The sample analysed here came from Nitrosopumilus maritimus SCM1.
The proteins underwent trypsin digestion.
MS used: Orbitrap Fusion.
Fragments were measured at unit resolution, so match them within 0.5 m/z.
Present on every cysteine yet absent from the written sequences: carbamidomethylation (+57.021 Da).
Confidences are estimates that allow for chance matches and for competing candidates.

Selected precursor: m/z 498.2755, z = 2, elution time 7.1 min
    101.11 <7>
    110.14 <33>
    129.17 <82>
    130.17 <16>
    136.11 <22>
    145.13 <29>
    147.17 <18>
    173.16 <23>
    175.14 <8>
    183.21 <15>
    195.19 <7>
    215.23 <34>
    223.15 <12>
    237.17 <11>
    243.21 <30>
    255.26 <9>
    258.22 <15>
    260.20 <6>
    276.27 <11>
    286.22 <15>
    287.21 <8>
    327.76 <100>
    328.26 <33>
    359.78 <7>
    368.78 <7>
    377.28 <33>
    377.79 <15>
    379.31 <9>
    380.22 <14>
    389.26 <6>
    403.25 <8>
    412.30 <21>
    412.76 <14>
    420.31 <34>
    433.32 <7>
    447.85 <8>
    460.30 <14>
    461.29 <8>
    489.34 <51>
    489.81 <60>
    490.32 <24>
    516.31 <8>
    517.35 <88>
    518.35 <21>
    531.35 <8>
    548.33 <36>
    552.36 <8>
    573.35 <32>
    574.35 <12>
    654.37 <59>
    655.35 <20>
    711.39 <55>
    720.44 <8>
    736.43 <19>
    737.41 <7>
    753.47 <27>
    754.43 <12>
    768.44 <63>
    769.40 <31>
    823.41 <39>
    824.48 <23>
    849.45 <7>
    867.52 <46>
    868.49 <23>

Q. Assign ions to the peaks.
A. 147.17 y(1), 276.27 y(2), 389.26 y(3), 552.36 y(4), 768.44 y(6), 867.52 y(7), 720.44 b(6), 129.17 y(1)-H2O, 258.22 y(2)-H2O, 101.11 a(1), 489.34 precursor-H2O++, 136.11 imm. Y, 769.40 y(6) M+1, 868.49 y(7) M+1

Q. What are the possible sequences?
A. KVSEYLEK, 0.99

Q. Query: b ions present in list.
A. b6.

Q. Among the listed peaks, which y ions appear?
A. y1, y2, y3, y4, y6 and y7.

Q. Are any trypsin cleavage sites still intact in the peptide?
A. It contains 1, located after K1.